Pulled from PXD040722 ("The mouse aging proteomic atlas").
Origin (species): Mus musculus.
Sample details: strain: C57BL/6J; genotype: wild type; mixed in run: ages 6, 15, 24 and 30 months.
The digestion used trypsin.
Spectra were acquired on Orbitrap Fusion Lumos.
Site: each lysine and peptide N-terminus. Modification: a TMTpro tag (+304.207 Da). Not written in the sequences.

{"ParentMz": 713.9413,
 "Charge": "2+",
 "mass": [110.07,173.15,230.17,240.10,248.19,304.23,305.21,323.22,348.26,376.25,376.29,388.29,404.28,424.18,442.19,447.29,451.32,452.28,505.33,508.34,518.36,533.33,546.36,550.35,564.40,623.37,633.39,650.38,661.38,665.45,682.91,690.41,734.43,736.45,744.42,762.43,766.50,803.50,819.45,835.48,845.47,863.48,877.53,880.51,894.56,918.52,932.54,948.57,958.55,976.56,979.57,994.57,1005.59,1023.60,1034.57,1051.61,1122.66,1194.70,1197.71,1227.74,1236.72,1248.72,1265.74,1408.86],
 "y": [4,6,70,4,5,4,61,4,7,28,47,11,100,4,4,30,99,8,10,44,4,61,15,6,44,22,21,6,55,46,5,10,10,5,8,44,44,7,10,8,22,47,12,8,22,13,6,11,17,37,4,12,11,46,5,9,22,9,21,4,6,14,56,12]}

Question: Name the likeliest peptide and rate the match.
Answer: VEQTTLK
Match confidence: almost certain, 99%

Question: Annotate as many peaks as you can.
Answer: 305.21 tag ion; 376.29 a1; 404.28 b1; 451.32 y1; 505.33 a2; 533.33 b2; 564.40 y2; 633.39 a3; 661.38 b3; 665.45 y3; 734.43 a4; 744.42 b4-H2O; 762.43 b4; 766.50 y4; 835.48 a5; 845.47 b5-H2O; 863.48 b5; 877.53 y5-NH3; 894.56 y5; 948.57 a6; 958.55 b6-H2O; 976.56 b6; 1005.59 y6-H2O; 1023.60 y6

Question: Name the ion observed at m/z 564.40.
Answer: Assignment for m/z 564.40: y2, i.e. the last 2 residues (LK), charge 1+.

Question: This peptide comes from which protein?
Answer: TBC1 domain family member 13 (Tbc1d13, Q8R3D1), residues 162 to 168.

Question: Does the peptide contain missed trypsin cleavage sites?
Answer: No missed sites.

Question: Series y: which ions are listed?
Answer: y1, y2, y3, y4, y5 and y6.